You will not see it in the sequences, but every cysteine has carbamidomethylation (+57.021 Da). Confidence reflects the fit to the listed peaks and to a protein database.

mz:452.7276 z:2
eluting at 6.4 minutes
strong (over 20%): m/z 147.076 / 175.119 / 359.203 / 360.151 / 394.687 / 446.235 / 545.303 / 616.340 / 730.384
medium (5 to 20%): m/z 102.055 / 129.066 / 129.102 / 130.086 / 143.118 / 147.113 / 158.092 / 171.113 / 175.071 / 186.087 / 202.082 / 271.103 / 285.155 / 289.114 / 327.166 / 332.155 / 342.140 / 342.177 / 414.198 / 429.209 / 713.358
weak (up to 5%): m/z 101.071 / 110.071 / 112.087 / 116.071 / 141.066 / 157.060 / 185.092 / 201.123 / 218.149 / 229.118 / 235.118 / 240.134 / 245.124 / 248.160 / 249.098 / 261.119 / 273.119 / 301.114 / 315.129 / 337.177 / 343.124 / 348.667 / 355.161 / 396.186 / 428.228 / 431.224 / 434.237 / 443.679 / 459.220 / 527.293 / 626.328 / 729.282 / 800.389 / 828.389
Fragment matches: y1 175.119, y3 359.203, y4 446.235, y5 545.303, y6 616.340, y7 730.384, b2 175.071, b3 289.114, b4 360.151, b5 459.220, y1-NH3 158.092, y2-NH3 245.124, y3-NH3 342.177, y4-H2O 428.228, y4-NH3 429.209, y5-H2O 527.293, y7-NH3 713.358, y8-NH3 800.389, b2-H2O 157.060, b3-H2O 271.103, b4-H2O 342.140, b4-NH3 343.124, a2 147.076, a3 261.119, a4 332.155, a5 431.224, int AV-CO 143.118, int AV 171.113, int SP 185.092, int NA 186.087, int SN 202.082, int SNA 273.119, int NAV 285.155, imm(R-NH3) 112.087
Ranked matches:
  SSNAVSPSR: 99%
Error: -0.4 ppm | Intensity explained: 75% | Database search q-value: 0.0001 | Residues whose order the peaks leave open: P7-S8

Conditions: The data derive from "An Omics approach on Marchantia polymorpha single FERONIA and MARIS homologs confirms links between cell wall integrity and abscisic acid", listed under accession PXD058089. This sample is of Marchantia polymorpha origin. Peptides were produced with trypsin as the protease. Fragmentation by HCD; spectra measured on Q Exactive Plus.